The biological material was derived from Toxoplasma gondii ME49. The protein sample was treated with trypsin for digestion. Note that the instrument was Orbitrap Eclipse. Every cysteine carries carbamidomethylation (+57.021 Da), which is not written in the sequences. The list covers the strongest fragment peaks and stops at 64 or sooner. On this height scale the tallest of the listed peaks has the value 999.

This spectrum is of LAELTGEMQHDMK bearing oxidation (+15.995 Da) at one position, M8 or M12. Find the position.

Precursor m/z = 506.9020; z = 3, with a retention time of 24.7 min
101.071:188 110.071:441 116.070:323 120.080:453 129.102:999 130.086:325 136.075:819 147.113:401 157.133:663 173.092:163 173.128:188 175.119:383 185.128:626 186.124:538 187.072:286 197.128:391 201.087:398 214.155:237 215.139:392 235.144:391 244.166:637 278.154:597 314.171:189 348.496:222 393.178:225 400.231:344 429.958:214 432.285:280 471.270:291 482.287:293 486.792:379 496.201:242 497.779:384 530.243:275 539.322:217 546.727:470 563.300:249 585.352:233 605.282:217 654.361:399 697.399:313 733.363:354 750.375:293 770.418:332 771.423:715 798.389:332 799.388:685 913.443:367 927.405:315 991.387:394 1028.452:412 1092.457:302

A modification at M8 accounts for y2 at 278.154, y3 at 393.178 and y4 at 530.243, whereas one at M12 does not. With the modification at M8, the peptide reads LAELTGEM[Oxidation]QHDMK.

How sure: almost certain
Marked peaks:
| m/z | ion |
|---|---|
| 101.071 | imm(Q) |
| 110.071 | imm(H) |
| 129.102 | y1-18 |
| 130.086 | y1-17 |
| 147.113 | y1 |
| 157.133 | a2 |
| 185.128 | b2 |
| 278.154 | y2 |
| 314.171 | b3 |
| 393.178 | y3 |
| 496.201 | y8^2 |
| 530.243 | y4 |
| 546.727 | y9^2 |
| 927.405 | y8-64 |
| 991.387 | y8 |
| 1028.452 | y9-64 |
| 1092.457 | y9 |